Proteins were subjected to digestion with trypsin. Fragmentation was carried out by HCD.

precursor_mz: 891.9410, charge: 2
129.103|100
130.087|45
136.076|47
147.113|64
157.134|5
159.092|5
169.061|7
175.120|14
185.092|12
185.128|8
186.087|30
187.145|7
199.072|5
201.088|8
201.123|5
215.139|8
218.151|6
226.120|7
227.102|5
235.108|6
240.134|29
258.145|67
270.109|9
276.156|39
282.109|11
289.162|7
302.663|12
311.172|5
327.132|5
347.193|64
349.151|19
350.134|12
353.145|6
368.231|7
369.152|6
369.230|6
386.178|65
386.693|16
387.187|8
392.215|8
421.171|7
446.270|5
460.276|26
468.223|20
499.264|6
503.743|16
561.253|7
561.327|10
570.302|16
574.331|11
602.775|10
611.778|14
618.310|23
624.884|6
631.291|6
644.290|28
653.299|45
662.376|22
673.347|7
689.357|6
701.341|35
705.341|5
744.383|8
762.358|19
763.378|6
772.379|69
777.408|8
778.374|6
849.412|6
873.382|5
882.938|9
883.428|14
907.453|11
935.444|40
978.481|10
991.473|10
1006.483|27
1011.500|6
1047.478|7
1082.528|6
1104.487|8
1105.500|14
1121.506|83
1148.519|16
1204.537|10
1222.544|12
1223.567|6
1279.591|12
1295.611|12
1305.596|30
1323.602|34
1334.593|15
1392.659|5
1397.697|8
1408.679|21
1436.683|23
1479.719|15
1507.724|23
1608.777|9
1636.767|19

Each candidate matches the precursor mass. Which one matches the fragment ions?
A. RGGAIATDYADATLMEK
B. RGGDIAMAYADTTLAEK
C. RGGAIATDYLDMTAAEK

Chosen: B (RGGDIAMAYADTTLAEK).

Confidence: almost certain
Assigned peaks:
  129.103 y1-H2O
  130.087 y1-NH3
  136.076 imm Y
  147.113 y1
  157.134 int(IA-CO)
  185.128 int(IA)
  187.145 int(TL-CO)
  201.088 int(AE)
  215.139 int(TL)
  235.108 int(AY)
  258.145 y2-H2O
  276.156 y2
  347.193 y3
  350.134 int(YAD)
  369.152 b4-NH3
  386.178 b4
  386.693 b8++
  421.171 int(AYAD)
  460.276 y4
  468.223 b9++
  499.264 b5
  503.743 b10++
  561.253 b11++
  561.327 y5
  570.302 b6
  602.775 b12-H2O++
  611.778 b12++
  653.299 b13-H2O++
  662.376 y6
  673.347 a7
  701.341 b7
  744.383 a8
  772.379 b8
  777.408 y7
  882.938 precursor-H2O++
  883.428 precursor-NH3++
  935.444 b9
  978.481 a10
  1006.483 b10
  1011.500 y9
  1082.528 y10
  1104.487 b11-NH3
  1121.506 b11
  1204.537 b12-H2O
  1222.544 b12
  1295.611 a13
  1305.596 b13-H2O
  1323.602 b13
  1397.697 y13
  1436.683 b14
  1479.719 a15
  1507.724 b15
  1608.777 y16-H2O
  1636.767 b16